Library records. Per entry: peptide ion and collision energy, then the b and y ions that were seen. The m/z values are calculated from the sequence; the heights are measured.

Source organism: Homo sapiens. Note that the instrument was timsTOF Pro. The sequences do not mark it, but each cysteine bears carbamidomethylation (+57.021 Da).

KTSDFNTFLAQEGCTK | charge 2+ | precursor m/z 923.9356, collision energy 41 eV
432.209:1000 (b4)
465.213:357 (y4)
579.277:196 (b5)
594.255:340 (y5)
693.320:213 (b6)
722.314:247 (y6)
793.351:485 (y7)
794.368:311 (b7)
941.436:264 (b8)
1053.503:234 (y9)
1054.520:162 (b9)
1382.659:430 (b12)
1415.662:166 (y12)

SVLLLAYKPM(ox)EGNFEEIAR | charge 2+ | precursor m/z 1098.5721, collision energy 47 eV
300.192:1000 (b3)
413.276:567 (b4)
526.360:597 (b5)
597.397:903 (b6)
760.460:552 (b7)
888.555:828 (b8)
1064.501:448 (y9)
1308.589:507 (y11)
1579.819:75 (b14)
1599.747:134 (y13)

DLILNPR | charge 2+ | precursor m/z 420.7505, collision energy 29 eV
229.118:223 (b2)
272.172:373 (y2)
386.215:370 (y3)
499.299:1000 (y4)
612.383:768 (y5)

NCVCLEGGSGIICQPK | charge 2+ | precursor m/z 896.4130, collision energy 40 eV
244.166:264 (y2)
275.081:623 (b2)
372.224:237 (y3)
374.149:681 (b3)
532.255:432 (y4)
534.180:724 (b4)
645.339:729 (y5)
647.264:350 (b5)
758.423:365 (y6)
776.307:1000 (b6)
815.444:167 (y7)
833.328:201 (b7)
890.349:216 (b8)
902.476:328 (y8)
959.498:428 (y9)
977.382:264 (b9)
1016.519:653 (y10)
1034.403:128 (b10)
1145.562:693 (y11)
1147.487:477 (b11)
1258.646:575 (y12)
1260.571:237 (b12)
1418.677:337 (y13)
1517.745:231 (y14)
1548.660:207 (b14)

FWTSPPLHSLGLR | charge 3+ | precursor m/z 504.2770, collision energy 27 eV
334.155:921 (b2)
345.224:938 (y3)
435.203:886 (b3)
446.772:658 (y8^2+)
458.309:649 (y4)
495.298:1000 (y9^2+)
538.814:903 (y10^2+)
545.341:982 (y5)
682.378:482 (y12^2+)
682.399:667 (y6)
795.484:509 (y7)
892.536:851 (y8)
989.589:965 (y9)
1076.621:263 (y10)

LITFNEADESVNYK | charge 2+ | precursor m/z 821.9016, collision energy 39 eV
227.175:446 (b2)
310.176:1000 (y2)
424.219:771 (y3)
523.287:350 (y4)
610.320:490 (y5)
718.377:318 (b6)
739.362:497 (y6)
854.389:338 (y7)
925.426:554 (y8)
1054.469:312 (y9)
1168.512:580 (y10)
1416.628:656 (y12)

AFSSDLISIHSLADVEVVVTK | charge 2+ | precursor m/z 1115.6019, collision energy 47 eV
508.204:427 (b5)
621.288:809 (b6)
773.477:691 (y7)
821.404:536 (b8)
934.488:482 (b9)
1071.547:500 (b10)
1159.657:818 (y11)
1296.716:255 (y12)
1496.832:1000 (y14)